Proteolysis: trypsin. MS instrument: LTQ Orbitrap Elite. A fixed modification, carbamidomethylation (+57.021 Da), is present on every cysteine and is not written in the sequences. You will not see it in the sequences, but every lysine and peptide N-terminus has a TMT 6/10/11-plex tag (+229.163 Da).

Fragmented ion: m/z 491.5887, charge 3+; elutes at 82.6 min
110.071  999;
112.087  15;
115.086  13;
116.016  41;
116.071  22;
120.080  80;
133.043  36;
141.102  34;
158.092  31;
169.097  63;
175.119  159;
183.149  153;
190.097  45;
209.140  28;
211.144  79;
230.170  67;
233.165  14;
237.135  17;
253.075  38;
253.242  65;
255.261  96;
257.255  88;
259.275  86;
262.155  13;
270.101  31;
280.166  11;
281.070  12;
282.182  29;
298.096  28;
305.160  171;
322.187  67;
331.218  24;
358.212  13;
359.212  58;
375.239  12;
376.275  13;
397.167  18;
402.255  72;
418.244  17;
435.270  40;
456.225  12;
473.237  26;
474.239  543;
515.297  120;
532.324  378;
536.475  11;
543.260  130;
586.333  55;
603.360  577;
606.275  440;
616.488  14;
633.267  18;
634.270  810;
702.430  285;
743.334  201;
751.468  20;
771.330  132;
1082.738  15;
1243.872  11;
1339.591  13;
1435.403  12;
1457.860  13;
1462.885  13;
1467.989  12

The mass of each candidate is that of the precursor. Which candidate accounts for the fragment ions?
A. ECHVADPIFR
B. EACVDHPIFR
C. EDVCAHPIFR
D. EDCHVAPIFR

Select D (EDCHVAPIFR). b and y ions that find a matching peak: 5 for A, 5 for B, 6 for C and 10 for D.

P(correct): 99%
Peak annotations: 110.071: Imm-H | 112.087: Imm-R-NH3 | 120.080: Imm-F | 133.043: Imm-C(cam) | 141.102: internal AP-CO | 158.092: y1-NH3+ | 169.097: internal AP | 175.119: y1+ | 183.149: internal PI-CO | 209.140: internal HV-CO | 211.144: internal PI | 230.170: intact tag | 237.135: internal HV | 270.101: internal CH-CO | 282.182: internal API | 298.096: internal CH | 305.160: y2-NH3+ | 322.187: y2+ | 331.218: a1+ | 358.212: internal PIF | 359.212: b1+ | 397.167: internal CHV | 418.244: y3-NH3+ | 435.270: y3+ | 456.225: b2-H2O+ | 474.239: b2+ | 515.297: y4-NH3+ | 532.324: y4+ | 586.333: y5-NH3+ | 603.360: y5+ | 606.275: a3+ | 634.270: b3+ | 702.430: y6+ | 743.334: a4+ | 771.330: b4+